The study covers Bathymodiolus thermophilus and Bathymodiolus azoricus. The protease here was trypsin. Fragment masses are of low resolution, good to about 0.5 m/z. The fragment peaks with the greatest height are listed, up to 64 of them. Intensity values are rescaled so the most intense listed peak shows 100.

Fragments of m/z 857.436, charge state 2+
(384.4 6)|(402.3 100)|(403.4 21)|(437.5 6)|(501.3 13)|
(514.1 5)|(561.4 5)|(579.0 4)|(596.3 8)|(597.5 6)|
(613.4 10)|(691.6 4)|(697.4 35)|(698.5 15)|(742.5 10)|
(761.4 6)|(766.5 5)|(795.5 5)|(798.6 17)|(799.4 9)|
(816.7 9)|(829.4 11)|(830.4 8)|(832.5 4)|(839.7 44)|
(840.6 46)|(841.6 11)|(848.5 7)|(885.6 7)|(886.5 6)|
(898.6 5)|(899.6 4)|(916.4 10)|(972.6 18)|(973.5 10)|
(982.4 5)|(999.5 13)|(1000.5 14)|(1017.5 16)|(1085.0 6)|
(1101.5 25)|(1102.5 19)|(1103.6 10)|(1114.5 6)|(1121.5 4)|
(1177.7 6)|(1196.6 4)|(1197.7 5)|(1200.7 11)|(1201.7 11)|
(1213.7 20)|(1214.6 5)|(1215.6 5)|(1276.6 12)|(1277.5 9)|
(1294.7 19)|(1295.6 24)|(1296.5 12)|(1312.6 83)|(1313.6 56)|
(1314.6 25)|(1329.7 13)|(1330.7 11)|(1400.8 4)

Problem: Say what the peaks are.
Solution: 402.3 [y(4)], 501.3 [y(5) +V], 697.4 [y(7) +PV], 798.6 [y(8) +T], 885.6 [y(9) +S], 972.6 [y(10) +S], 1101.5 [y(11) +E], 1200.7 [y(12) +V], 1329.7 [y(13) +E], 1400.8 [y(14) +A], 613.4 [b(6)], 742.5 [b(7) +E], 829.4 [b(8) +S], 916.4 [b(9) +S], 1017.5 [b(10) +T], 1114.5 [b(11) +P], 1213.7 [b(12) +V], 1312.6 [b(13) +V], 384.4 [y(4)-H2O], 596.3 [b(6)-NH3], 999.5 [b(10)-H2O], 1000.5 [b(10)-NH3], 1196.6 [b(12)-NH3], 1294.7 [b(13)-H2O], 1295.6 [b(13)-NH3], 848.5 [precursor-H2O^2], 403.4 [y(4) isotope], 698.5 [y(7) isotope], 799.4 [y(8) isotope], 973.5 [y(10) isotope], 1102.5 [y(11) isotope], 1214.6 [b(12) isotope], 1296.5 [b(13)-NH3 isotope], 1313.6 [b(13) isotope], 1330.7 [y(13) isotope]

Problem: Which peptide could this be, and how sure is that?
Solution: AQNAEVESSTPVVPASK, probability 0.99

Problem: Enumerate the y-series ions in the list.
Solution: y4, y5, y7, y8, y9, y10, y11, y12, y13 and y14.

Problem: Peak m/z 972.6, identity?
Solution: The ion y(10) accounts for m/z 972.6: the last 10 residues (SSTPVVPASK), charge 1+.

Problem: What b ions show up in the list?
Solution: b6, b7, b8, b9, b10, b11, b12 and b13.

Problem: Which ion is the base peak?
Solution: m/z 402.3 = y(4); the last 4 residues (PASK), charge 1+.